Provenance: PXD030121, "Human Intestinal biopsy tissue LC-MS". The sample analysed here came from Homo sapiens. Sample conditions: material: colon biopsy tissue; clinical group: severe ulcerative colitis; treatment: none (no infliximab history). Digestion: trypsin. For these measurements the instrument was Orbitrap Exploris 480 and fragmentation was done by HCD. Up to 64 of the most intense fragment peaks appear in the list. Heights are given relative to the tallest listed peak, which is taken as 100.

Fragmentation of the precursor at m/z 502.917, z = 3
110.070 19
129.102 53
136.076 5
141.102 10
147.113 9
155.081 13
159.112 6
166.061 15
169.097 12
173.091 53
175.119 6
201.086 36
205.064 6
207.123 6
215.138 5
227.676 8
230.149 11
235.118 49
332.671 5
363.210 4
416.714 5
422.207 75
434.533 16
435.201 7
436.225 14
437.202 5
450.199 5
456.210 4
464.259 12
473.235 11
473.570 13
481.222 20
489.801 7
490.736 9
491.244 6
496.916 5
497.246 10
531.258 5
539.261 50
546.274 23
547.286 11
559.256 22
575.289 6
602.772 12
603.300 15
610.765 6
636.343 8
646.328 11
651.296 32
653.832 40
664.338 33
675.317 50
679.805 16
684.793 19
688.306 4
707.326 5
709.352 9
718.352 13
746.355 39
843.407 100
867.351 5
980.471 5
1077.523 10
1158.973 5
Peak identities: immonium H = 110.070 | internal-PA-CO = 141.102 | internal-PA = 169.097 | a2 = 173.091 | y1 = 175.119 | b2 = 201.086 | internal-PH-CO = 207.123 | internal-TK = 230.149 | internal-PH = 235.118 | b6^2 = 332.671 | internal-KPH = 363.210 | b8^2 = 416.714 | y7^2 = 422.207 | y11^3 = 436.225 | internal-TKPH = 464.259 | y8^2 = 490.736 | p-H2O^3 = 496.916 | p-NH3^3 = 497.246 | y9^2 = 539.261 | y4 = 546.274 | a6 = 636.343 | b6-H2O = 646.328 | y11^2 = 653.832 | b6 = 664.338 | y5 = 675.317 | y12-H2O^2 = 709.352 | y12^2 = 718.352 | y6 = 746.355 | y7 = 843.407 | y8 = 980.471 | y9 = 1077.523
Candidate: AETKPHPAEGQWR
How sure: 99%
Modified residues: none
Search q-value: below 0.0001
Protein: Tapasin-related protein (TAPBPL, Q9BX59)
Protein positions: 19-31
Termini: one end was not made by the enzyme
Order taken from the database: T3-K4, G10-W12